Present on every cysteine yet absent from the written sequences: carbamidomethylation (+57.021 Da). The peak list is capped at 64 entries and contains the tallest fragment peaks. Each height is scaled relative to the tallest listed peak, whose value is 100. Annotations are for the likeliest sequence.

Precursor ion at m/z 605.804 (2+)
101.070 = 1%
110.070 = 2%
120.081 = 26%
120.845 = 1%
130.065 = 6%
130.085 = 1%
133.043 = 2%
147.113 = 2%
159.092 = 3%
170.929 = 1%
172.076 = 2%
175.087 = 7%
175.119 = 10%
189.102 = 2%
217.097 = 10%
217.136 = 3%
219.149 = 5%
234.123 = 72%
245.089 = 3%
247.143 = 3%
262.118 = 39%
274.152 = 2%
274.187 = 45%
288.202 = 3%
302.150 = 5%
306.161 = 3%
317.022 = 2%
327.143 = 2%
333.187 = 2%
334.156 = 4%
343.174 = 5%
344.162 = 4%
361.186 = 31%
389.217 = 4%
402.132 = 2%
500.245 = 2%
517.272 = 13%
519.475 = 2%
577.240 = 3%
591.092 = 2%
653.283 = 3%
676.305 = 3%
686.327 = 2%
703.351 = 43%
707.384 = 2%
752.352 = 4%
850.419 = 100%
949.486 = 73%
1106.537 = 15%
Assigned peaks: y1 +R at 175.12, y2 +V at 274.19, y3 +D at 389.22, y4 +Q at 517.27, y5 +W at 703.35, y6 +F at 850.42, y7 +V at 949.49, b2 +NF at 262.12, b3 +V at 361.19, y4-NH3 at 500.25, y5-NH3 at 686.33, b2-NH3 at 245.09, b3-H2O at 343.17, b3-NH3 at 344.16, a2 at 234.12, int(FV-CO) at 219.15, int(FV) at 247.14, int(FW-CO) at 306.16, int(FW) at 334.16, int(FWQD) at 577.24, imm(Q) at 101.07, imm(F) at 120.08, imm(W) at 159.09
Suggested sequence: NFVFWQDVR - firm
Modifications: none
Formula: C58H79N15O14
Explained intensity: 85%
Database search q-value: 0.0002
Neutral mass: 1209.593 Da
Stretches of unproven order: N1-F2

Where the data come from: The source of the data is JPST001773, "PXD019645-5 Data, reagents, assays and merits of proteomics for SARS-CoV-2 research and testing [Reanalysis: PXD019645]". Digestion of the proteins employed trypsin. Instrument of acquisition: Orbitrap Fusion Lumos.